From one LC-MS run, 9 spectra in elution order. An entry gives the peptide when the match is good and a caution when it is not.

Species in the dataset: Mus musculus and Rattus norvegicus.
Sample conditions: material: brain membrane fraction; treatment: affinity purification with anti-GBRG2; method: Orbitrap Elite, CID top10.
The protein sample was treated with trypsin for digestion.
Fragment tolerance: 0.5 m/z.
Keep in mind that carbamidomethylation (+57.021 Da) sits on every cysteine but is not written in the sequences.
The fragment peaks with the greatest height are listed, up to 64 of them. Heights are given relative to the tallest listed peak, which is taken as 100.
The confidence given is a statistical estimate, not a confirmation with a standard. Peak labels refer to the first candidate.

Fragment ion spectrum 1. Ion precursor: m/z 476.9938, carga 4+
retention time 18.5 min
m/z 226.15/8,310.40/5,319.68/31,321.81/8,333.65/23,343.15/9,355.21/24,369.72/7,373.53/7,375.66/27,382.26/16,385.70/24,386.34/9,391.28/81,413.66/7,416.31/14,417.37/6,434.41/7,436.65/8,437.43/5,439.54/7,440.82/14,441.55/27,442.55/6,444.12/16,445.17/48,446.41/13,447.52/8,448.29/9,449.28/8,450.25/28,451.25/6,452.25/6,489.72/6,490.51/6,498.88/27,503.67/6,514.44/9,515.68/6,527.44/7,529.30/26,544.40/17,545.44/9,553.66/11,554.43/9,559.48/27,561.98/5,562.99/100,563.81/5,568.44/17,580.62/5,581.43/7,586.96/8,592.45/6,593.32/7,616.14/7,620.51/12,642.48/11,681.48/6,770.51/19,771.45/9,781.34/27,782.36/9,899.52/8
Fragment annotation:
- 391.28: y6^2 or b7^2
- 416.31: y3
- 440.82: b8^2
- 562.99: y9^2 or b10^2
- 620.51: y10^2
- 781.34: y6 or b7
Call: [-17.0265]-QQIEALDVPM[+15.9949]HLDQLR
Match probability: 40%

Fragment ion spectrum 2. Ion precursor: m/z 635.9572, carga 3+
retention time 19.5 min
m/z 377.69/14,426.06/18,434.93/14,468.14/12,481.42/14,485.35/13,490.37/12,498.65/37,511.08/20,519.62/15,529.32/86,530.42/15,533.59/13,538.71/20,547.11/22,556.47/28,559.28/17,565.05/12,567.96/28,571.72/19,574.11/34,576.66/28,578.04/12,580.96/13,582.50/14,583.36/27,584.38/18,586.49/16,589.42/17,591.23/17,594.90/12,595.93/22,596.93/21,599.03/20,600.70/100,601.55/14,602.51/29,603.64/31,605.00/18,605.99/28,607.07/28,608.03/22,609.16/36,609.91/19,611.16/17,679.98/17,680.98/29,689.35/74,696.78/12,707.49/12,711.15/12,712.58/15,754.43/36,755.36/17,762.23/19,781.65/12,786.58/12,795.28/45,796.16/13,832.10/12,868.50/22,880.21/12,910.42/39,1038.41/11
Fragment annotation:
- 377.69: b7^2
- 434.93: b8^2
- 498.65: b9^2
- 529.32: b5
- 530.42: b5 13C
- 556.47: b10^2
- 689.35: y12^2
- 754.43: b7
- 755.36: b7 13C
- 795.28: y7
- 796.16: y7 13C
- 832.10: y15^2
- 868.50: b8
- 910.42: y8
- 1038.41: y9
Call: SRSPTPQNQDGDTM[+15.9949]VEK
Match probability: 99%
Modified residues: oxidation on M14
Mass error: -1.9 ppm

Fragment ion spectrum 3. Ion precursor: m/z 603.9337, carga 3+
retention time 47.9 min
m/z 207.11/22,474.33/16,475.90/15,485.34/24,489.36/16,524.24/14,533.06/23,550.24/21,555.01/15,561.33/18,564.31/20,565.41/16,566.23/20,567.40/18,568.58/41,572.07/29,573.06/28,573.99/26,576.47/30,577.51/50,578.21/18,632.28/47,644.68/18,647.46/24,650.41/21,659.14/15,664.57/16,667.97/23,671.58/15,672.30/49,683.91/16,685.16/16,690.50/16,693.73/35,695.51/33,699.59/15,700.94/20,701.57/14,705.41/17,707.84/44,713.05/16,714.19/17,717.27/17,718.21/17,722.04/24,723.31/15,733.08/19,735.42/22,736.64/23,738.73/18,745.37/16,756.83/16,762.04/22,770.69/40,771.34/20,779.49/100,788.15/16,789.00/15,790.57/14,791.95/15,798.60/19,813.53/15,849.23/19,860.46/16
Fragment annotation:
- 207.11: a2
- 475.90: b9^2
- 485.34: y3
- 632.28: y4
- 735.42: b7
- 745.37: y5
- 860.46: y6
Call: SFGSQNNNTDIM[+15.9949]FYR
Match probability: 99%
Modified residues: oxidation on M12
Mass error: +0.3 ppm
Source protein: Ryanodine receptor 2 (Ryr2, E9Q401)

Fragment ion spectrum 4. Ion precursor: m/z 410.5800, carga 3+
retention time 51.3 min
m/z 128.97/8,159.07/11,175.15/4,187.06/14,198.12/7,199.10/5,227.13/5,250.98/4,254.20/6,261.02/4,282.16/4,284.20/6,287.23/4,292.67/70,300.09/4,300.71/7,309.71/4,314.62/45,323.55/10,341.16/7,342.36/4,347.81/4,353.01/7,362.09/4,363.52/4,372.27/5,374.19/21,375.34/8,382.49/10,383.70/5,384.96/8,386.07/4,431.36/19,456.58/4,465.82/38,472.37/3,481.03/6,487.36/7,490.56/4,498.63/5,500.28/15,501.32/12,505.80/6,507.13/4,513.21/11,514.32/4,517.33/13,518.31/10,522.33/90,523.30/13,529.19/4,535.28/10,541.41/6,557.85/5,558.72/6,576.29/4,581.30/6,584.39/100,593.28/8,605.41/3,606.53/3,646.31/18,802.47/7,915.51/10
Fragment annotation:
- 261.02: y2
- 284.20: b3
- 292.67: y5^2
- 314.62: b6-H2O^2
- 323.55: b6^2
- 372.27: b7^2
- 374.19: y3
- 431.36: b4
- 487.36: y4
- 500.28: b5-H2O
- 584.39: y5
- 646.31: b6
Call: LAVFSQPIINK
Match probability: 99%
Modified residues: none
Mass error: +0.2 ppm

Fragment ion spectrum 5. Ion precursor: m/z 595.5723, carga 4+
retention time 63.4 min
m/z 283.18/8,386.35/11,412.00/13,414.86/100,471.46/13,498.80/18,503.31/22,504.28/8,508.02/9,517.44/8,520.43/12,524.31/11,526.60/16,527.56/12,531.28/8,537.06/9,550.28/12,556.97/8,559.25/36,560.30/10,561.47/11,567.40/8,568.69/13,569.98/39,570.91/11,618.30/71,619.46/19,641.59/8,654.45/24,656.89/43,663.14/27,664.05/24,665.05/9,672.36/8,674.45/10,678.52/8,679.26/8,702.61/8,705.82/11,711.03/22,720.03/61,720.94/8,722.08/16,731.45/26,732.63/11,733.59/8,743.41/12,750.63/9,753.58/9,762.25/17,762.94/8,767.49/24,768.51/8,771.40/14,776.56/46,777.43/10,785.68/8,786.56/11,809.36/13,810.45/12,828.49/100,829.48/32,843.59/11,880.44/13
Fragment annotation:
- 471.46: y8^2
- 503.31: y4
- 504.28: y4 13C
- 531.28: a5
- 559.25: b5
- 560.30: b5 13C
- 569.98: y15^3 or b10^2
- 618.30: y5
- 619.46: y5 13C
- 656.89: y17^3
- 672.36: b6
- 720.03: b13^2
- 722.08: y13^2
- 731.45: y6
- 732.63: y6 13C
- 776.56: b14^2
- 809.36: b7
- 828.49: y7
- 829.48: y7 13C
Call: [-17.0265]-QATQFLHKDSADLLPLDSLKR
Match probability: 99%
Modified residues: cyclisation to pyroglutamate on the N-terminus
Mass error: +0.3 ppm

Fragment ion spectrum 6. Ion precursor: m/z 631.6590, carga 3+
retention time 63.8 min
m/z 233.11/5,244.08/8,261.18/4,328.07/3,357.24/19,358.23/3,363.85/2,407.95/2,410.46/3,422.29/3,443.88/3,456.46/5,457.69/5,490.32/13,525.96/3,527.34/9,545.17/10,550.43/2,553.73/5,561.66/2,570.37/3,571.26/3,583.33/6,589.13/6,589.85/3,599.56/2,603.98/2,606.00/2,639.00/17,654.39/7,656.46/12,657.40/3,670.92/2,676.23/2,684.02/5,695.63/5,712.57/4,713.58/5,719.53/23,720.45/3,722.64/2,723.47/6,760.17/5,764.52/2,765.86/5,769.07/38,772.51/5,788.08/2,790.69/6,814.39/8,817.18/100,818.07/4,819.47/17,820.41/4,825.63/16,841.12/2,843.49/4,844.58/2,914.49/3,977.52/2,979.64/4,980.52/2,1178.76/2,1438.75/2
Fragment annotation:
- 233.11: a2
- 244.08: y2
- 261.18: b2
- 357.24: y3
- 422.29: b8^2
- 456.46: y4
- 490.32: y8^2
- 525.96: y9^2
- 527.34: y5
- 656.46: y6
- 657.40: y6 13C
- 719.53: b13^2
- 769.07: b14^2
- 772.51: b7
- 817.18: y15^2
- 819.47: y7
- 820.41: y7 13C
- 825.63: b15^2
- 843.49: b8
- 844.58: b8 13C
- 914.49: b9
- 1438.75: y13
Call: FLPPPGYAACYEAVLPK
Match probability: 99%
Modified residues: only the fixed ones
Mass error: +0.5 ppm

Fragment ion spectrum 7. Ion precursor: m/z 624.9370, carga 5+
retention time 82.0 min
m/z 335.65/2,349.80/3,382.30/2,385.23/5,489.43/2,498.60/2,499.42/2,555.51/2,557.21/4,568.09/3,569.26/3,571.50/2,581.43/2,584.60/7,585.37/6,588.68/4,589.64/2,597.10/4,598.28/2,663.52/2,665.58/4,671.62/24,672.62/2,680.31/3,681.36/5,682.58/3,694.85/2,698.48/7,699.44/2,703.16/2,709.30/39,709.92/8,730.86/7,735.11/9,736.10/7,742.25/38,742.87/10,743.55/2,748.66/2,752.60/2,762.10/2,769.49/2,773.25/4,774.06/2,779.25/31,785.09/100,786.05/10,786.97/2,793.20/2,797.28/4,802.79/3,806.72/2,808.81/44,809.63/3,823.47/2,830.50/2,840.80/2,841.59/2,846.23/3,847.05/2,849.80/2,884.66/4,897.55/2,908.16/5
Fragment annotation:
- 671.62: y17^3
- 681.36: b7-NH3
- 698.48: b7
- 699.44: b7 13C
- 709.30: y18^3
- 742.25: y19^3
- 769.49: b8
- 785.09: y20^3
- 808.81: y21^3
Call: LASQANIAQVLAELKEYATEVDVDFVRK
Match probability: 90%
Modified residues: none
Mass error: -0.5 ppm

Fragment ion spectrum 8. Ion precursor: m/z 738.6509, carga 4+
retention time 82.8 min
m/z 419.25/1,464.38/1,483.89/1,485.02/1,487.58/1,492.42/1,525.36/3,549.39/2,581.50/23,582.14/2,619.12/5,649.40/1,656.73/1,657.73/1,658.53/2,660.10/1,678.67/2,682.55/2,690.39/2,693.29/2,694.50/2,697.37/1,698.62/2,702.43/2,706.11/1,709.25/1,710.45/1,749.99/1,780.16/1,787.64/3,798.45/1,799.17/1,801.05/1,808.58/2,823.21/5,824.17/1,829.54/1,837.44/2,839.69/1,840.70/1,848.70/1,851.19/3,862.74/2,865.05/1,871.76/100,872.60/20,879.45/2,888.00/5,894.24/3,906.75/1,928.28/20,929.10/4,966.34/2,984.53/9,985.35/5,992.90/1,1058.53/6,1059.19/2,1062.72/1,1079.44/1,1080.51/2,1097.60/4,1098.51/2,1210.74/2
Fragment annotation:
- 581.50: y16^3
- 787.64: y14^2
- 823.21: y15^2
- 837.44: b7
- 851.19: y22^3
- 862.74: y16-H2O^2
- 871.76: y16^2
- 894.24: y23^3
- 928.28: y17^2
- 984.53: b8
- 985.35: b8 13C
- 1058.53: y19^2
- 1097.60: b9
- 1098.51: b9 13C
Call: GSQECFQFILPALPHAIDLLRDAIVK
Match probability: 99%
Modified residues: only the fixed ones
Mass error: +0.2 ppm

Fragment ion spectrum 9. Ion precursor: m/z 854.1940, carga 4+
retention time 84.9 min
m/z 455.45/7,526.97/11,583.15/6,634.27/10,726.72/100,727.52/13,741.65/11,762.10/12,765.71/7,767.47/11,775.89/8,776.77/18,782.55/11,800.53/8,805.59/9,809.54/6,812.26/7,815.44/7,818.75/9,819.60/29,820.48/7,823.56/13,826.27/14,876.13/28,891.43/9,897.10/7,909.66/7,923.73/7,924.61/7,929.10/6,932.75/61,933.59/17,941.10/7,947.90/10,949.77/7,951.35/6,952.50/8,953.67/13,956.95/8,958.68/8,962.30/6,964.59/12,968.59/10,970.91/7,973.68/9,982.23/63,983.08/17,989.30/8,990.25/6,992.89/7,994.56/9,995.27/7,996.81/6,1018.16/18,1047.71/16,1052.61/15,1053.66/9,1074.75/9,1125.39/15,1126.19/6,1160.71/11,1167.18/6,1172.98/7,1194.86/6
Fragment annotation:
- 455.45: b4
- 726.72: b14^2
- 775.89: b15^2
- 819.60: y14^2
- 823.56: b16-H2O^2
- 876.13: y15^2
- 932.75: y16^2
- 953.67: b9
- 982.23: y17^2
- 1052.61: b10
- 1053.66: b10 13C
- 1074.75: y19^2
- 1125.39: y20^2
Call: MPIIQDALAVLTNAVIIPHSGWENSPLQDDR
Match probability: 90%
Modified residues: none
Mass error: +0.6 ppm